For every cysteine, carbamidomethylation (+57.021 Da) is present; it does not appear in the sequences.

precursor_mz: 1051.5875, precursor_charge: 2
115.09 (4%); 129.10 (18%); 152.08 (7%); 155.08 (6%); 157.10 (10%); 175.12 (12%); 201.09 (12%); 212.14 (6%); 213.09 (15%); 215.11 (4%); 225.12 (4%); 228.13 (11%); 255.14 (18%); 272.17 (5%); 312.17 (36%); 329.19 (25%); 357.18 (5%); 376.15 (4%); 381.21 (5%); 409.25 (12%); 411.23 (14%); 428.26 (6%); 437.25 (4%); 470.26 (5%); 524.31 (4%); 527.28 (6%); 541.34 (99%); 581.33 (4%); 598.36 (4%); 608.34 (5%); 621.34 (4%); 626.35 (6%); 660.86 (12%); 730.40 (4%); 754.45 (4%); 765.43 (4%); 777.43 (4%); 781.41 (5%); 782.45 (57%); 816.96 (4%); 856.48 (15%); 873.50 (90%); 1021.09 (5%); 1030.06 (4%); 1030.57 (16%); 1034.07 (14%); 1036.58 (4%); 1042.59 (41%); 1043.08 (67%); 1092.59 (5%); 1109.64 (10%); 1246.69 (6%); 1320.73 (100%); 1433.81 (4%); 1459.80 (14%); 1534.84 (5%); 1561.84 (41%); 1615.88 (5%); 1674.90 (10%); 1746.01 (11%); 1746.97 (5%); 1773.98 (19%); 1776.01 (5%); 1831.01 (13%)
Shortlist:
  GVAELGVRPGGGPVSVELVGPR: confident, 99%
PTMs: none
Formula: C92H156N28O28
Precursor error: -1.9 ppm
Matched intensity: 86%
From protein: Immunoglobulin superfamily member 8 (IGSF8, Q969P0)
Residues: 504-525
Organism: Homo sapiens
Precursor neutral mass: 2101.160 Da
Peak identities: y14 (1320.73), y5 (541.34), y18^2 (873.50), prec-NH3^2 (1043.08), b8 (782.45), b17 (1561.84), prec-H2O^2 (1042.59), y3-NH3 (312.17), y3 (329.19), b19 (1773.98), a2 (129.10), y2-NH3 (255.14), y8 (856.48), y15-NH3 (1459.80), y4-NH3 (411.23), b20 (1831.01), y14^2 (660.86), y1 (175.12), AE internal (201.09), b3 (228.13), y18 (1746.01), b2 (157.10), b18 (1674.90), y11 (1109.64), b14 (1246.69), b7 (626.35), b6 (527.28), PG internal (155.08), y4 (428.26), y17-NH3 (1615.88), b5 (470.26), b4 (357.18), y2 (272.17), b7-H2O (608.34), y11-NH3 (1092.59), b17^2 (781.41), b8-NH3 (765.43), a8 (754.45), y17^2 (816.96), y15-NH3^2 (730.40), y5-NH3 (524.31)

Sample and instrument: Biological source: Homo sapiens. Fragmentation | HCD.